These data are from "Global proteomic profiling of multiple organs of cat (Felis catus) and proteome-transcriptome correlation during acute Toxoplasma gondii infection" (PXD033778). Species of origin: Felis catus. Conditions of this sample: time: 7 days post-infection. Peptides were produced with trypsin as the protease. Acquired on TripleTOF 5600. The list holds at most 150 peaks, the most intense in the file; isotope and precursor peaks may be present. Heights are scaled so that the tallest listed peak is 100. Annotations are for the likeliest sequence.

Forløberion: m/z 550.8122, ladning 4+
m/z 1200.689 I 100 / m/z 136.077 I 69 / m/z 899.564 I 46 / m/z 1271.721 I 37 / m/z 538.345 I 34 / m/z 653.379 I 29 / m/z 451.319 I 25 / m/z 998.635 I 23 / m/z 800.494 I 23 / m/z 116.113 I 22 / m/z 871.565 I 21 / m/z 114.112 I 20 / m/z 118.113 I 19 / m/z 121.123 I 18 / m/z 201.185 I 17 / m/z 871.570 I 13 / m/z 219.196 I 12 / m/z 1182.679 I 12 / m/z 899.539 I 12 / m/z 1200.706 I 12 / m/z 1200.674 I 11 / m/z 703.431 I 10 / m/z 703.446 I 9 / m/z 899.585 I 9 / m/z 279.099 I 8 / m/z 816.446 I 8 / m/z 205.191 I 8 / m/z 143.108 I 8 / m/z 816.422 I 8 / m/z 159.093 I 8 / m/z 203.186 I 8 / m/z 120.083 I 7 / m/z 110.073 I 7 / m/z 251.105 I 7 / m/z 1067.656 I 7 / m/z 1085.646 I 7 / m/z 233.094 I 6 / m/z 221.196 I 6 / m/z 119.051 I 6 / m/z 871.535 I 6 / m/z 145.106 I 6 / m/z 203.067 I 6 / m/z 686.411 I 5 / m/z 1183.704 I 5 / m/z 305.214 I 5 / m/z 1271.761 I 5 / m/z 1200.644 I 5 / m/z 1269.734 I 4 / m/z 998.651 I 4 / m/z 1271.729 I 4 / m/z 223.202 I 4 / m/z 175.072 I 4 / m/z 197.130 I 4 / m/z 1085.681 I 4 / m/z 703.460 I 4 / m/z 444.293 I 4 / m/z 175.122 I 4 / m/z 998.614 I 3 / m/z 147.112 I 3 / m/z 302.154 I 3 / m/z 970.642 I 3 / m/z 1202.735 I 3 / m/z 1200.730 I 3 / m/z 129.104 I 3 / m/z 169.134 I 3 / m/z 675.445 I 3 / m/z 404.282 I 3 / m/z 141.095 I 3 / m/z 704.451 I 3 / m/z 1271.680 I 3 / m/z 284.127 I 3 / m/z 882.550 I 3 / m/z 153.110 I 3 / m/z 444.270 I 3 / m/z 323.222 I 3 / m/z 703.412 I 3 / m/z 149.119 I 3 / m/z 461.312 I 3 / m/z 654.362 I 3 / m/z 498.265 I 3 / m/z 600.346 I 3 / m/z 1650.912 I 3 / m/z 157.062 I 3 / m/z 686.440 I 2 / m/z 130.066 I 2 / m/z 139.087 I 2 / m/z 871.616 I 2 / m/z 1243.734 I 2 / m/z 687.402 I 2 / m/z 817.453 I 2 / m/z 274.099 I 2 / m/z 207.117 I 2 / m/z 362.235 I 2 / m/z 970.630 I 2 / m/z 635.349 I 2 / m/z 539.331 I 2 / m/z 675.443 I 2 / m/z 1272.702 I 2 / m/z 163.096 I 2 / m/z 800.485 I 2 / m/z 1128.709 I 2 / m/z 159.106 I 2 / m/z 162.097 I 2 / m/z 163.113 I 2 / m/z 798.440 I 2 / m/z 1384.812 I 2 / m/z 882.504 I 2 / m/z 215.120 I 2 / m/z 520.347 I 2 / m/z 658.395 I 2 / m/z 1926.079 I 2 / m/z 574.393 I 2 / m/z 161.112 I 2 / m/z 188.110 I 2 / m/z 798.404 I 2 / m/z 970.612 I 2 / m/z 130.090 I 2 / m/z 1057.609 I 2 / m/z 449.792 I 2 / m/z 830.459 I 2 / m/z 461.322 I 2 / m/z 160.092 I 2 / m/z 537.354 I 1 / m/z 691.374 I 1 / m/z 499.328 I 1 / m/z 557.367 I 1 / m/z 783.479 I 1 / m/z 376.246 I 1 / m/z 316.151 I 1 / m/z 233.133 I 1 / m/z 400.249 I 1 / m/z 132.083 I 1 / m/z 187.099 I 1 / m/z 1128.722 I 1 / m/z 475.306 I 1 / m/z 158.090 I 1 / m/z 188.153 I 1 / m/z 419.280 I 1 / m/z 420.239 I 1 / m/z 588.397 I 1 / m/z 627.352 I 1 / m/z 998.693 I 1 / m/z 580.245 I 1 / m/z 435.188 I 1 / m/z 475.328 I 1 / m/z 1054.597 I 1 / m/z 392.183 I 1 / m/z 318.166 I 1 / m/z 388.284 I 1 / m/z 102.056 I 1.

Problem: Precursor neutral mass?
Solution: The neutral mass is 2199.220 Da, from (m/z − 1.00728) × 4.

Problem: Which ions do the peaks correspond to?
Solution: b8 1200.689; immonium Y 136.077; b5 899.564; y2 538.345; y3 653.379; y1 451.319; b6 998.635; b4 800.494; tag reporter 116.113; tag reporter 114.112; tag reporter 118.113; tag reporter 121.123; a5 871.570; b8-H2O 1182.679; b3 703.446; int. YD 279.099; y4 816.446; int. YD-CO 251.105; b7-H2O 1067.656; int. SD 203.067; b3-NH3 686.411; cleaved tag 305.214; b9 1271.729; int. SD-CO 175.072; int. PV 197.130; a6 970.642; int. PV-CO 169.134; a3 675.445; b3 M+1 704.451; b1 461.312; a9 1243.734; y4 M+1 817.453; y4-H2O 798.440; b10 1384.812; y2-H2O 520.347; b2 574.393; b2-NH3 557.367; int. IYD 392.183; immonium E 102.056

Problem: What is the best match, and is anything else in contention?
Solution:
#1 (itraq8)-RLEPVVSDAIYDSK(itraq8) [0.99]